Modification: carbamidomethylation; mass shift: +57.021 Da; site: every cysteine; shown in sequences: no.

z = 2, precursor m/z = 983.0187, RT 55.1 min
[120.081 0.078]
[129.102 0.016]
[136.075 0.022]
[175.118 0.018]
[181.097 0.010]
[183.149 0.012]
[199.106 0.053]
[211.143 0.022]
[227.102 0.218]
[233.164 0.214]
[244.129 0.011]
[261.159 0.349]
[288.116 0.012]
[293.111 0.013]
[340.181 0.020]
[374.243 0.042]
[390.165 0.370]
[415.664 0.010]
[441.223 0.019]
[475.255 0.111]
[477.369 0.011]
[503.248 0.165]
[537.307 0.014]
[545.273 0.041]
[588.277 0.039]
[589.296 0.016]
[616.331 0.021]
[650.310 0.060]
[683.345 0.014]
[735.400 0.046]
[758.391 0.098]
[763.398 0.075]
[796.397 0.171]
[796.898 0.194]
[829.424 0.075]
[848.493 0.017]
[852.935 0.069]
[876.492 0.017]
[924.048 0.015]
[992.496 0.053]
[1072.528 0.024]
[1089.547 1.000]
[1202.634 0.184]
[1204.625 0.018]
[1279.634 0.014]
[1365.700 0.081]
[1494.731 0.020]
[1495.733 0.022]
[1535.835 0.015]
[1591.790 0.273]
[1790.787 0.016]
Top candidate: FLLPEYLPYAGIFHER
Certainty: 99%
Modifications: none
Mass error: +1.6 ppm
Explained intensity: 89%
Bond coverage: 11 of 15
Protein's organism: Homo sapiens
Neutral mass: 1964.023 Da
Order not fixed by the main ion series: F1-L2, G11-F13, H14-E15
Peak labels: 1089.547 [y9], 390.165 [internal PEY], 261.159 [b2], 1591.790 [y13], 227.102 [internal PE], 233.164 [a2], 796.898 [y13²⁺ isotope], 1202.634 [y10], 796.397 [y13²⁺], 503.248 [internal LPEY], 758.391 [y6], 1365.700 [y11], 120.081 [imm(F)], 829.424 [y7], 763.398 [b6], 852.935 [y14²⁺], 199.106 [internal PE-CO], 992.496 [y8], 374.243 [b3], 545.273 [y9²⁺], 1072.528 [y9-NH3], 136.075 [imm(Y)], 1495.733 [y12 isotope], 211.143 [internal LP], 1494.731 [y12], 441.223 [y3], 175.118 [y1], 848.493 [a7], 876.492 [b7], 683.345 [y11²⁺], 293.111 [internal EY], 183.149 [internal LP-CO]

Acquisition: Sample origin: Homo sapiens. Enzyme: trypsin. The experiment used HCD for fragmentation.